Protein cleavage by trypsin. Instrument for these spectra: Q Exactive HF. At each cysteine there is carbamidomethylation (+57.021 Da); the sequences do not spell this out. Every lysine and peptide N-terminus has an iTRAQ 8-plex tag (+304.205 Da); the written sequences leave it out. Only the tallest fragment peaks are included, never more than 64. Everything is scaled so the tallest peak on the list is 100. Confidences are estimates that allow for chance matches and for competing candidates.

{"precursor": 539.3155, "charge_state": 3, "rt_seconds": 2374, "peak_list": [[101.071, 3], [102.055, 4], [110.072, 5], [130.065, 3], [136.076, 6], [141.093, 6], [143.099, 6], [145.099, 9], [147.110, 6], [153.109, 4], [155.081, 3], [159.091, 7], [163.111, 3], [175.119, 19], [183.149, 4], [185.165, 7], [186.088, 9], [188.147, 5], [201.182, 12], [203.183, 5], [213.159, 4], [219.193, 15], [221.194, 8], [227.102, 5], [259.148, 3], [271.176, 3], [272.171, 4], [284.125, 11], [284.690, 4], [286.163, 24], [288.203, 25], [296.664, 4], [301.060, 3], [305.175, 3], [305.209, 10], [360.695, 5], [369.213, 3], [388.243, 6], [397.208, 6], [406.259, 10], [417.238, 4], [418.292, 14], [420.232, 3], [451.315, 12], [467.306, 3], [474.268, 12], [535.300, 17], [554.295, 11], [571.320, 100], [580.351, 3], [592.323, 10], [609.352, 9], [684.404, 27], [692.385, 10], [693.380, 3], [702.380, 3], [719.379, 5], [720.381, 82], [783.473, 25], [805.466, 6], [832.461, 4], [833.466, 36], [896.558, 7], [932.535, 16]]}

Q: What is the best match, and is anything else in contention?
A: TEGQIVIPGEIR [99%]

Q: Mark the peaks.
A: 101.071 is imm Q, 102.055 is imm E, 155.081 is int PG, 175.119 is y1, 185.165 is int IV-CO, 186.088 is int GQ, 213.159 is int IV, 271.176 is y2-NH3, 284.125 is int PGE, 286.163 is y5^2, 288.203 is y2, 397.208 is int IPGE, 406.259 is b1, 474.268 is y4, 535.300 is b2, 554.295 is y5-NH3, 571.320 is y5, 592.323 is b3, 684.404 is y6, 692.385 is a4, 720.381 is b4, 783.473 is y7, 833.466 is b5, 896.558 is y8, 932.535 is b6